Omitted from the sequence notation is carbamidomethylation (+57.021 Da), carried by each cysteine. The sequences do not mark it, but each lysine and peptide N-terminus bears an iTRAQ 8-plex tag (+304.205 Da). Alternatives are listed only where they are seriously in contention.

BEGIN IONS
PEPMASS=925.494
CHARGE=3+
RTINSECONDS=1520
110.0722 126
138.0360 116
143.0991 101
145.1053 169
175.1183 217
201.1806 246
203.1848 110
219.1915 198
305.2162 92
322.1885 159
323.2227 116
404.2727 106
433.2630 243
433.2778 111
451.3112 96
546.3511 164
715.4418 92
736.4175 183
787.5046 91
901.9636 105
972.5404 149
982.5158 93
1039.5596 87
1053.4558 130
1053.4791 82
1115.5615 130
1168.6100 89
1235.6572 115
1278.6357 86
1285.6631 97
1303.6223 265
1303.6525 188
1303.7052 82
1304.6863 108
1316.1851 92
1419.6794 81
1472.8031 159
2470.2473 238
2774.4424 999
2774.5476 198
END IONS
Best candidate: QILQNLRGEN[+0.9840]ESDEQGAIVTVR
Probability: 85%
Modifications: deamidation on N10 | Molecular formula: C109[13C]7H196N35[15N]O42 | Monoisotopic mass: 2773.4513 Da | Matched intensity: 22% | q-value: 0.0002 | Precursor neutral mass: 2773.460 Da | Residues the ladder does not order: L3-Q4, N5-N10, E11-D13, E14-Q15, G16-V21
Peaks accounted for:
y1	175.1183
b1	433.2778
b2	546.3511
y7	715.4418
b10^2	736.4175
b4	787.5046
b13^2	901.9636
y9	972.5404
y12-H2O	1285.6631
y12	1303.6525

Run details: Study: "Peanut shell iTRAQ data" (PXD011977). Derived from Arachis hypogaea. Experimental condition: run type: fraction series; material: shell; extract: high-pH reversed-phase peptide fraction; itraq channels: mixed treatment conditions. Cleaved with trypsin. Instrument | TripleTOF 5600.